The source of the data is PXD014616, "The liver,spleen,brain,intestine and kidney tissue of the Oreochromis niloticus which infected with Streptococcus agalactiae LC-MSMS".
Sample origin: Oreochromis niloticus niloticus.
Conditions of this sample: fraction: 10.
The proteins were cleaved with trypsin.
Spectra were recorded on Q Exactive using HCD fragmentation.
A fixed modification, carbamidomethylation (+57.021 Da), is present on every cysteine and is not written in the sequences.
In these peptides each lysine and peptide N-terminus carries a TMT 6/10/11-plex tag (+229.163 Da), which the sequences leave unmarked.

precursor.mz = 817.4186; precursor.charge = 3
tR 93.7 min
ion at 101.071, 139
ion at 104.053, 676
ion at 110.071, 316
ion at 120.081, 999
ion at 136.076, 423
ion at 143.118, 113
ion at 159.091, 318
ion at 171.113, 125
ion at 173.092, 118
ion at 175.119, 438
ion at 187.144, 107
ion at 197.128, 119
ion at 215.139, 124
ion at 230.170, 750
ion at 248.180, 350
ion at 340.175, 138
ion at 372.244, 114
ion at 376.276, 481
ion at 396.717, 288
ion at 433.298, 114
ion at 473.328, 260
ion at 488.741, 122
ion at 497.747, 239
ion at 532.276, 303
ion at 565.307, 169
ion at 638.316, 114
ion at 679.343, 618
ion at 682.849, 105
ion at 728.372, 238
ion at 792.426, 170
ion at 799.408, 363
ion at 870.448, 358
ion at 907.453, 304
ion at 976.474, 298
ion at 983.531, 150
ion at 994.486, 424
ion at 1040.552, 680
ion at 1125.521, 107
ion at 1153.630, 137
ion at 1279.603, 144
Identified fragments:
m/z 175.119: y1+
m/z 565.307: y5+
m/z 728.372: y6+
m/z 799.408: y7+
m/z 870.448: y8+
m/z 983.531: y9+
m/z 1040.552: y10+
m/z 1153.630: y11+
m/z 372.244: b2+
m/z 532.276: b3+
m/z 679.343: b4+
m/z 792.426: b5+
m/z 907.453: b6+
m/z 994.486: b7+
m/z 1125.521: b8+
m/z 976.474: b7-H2O+
m/z 1279.603: b10-H2O+
m/z 143.118: int LG-CO
m/z 171.113: int LG
m/z 173.092: int AT
m/z 187.144: int TL-CO
m/z 197.128: int TL-H2O
m/z 215.139: int TL
m/z 104.053: Imm-M
m/z 120.081: Imm-F
m/z 136.076: Imm-Y
m/z 230.170: whole tag
Rank 1: AACFLDSMATLGLAAYGYGIR
ID confidence: secure, 99%
Modifications: only the fixed ones; Calculated mass: 2449.2337 Da; Precursor error: +0.1 ppm; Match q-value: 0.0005; Neutral mass: 2449.234 Da; Peptide ends: one end was not made by the enzyme; Order not shown by the fragments: A1-A2, A9-T10, G17-I20